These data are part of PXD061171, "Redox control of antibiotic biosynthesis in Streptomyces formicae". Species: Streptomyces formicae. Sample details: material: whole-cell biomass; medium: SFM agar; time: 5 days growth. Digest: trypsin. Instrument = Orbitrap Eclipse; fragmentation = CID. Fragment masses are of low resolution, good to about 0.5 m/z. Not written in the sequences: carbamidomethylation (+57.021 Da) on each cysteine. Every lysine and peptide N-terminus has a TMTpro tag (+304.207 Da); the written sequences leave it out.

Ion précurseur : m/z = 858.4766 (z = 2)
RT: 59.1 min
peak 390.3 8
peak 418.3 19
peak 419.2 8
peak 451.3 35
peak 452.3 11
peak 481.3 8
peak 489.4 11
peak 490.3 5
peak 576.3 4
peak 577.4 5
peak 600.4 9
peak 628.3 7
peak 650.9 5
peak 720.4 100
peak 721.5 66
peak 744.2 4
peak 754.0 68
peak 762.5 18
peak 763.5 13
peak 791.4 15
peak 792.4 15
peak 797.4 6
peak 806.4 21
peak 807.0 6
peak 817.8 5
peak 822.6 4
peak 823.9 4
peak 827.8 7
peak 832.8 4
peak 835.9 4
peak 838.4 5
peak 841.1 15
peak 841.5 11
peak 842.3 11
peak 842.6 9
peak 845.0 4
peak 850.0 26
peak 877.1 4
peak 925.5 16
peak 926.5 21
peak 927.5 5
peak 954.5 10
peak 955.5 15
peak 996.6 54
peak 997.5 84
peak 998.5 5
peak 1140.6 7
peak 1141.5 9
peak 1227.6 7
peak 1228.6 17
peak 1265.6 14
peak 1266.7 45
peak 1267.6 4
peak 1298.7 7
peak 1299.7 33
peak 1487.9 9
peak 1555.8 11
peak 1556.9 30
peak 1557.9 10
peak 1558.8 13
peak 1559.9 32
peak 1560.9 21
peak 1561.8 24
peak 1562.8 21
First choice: LASGEYAPGDK
Conf.: confident
Competing matches: -
Molecular formula: C64[13C]14H124N14[15N]4O24
Cleavages seen: 7 of 10
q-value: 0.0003
From protein: ADP-ribose pyrophosphatase (KY5_4389c, A0A291QD30)
Protein positions: 16-26
Species: Streptomyces formicae
Neutral mass: 1714.939 Da
Residues whose order the peaks leave open: G4-E5, P8-D10
Fragment ions:
  451.3 y1
  720.4 y4
  791.4 y5
  954.5 y6
  1140.6 y8
  1227.6 y9
  1298.7 y10
  418.3 b1
  489.4 b2
  576.3 b3
  762.5 b5
  925.5 b6
  996.6 b7
  1265.6 b10
  390.3 a1
  452.3 y1 13C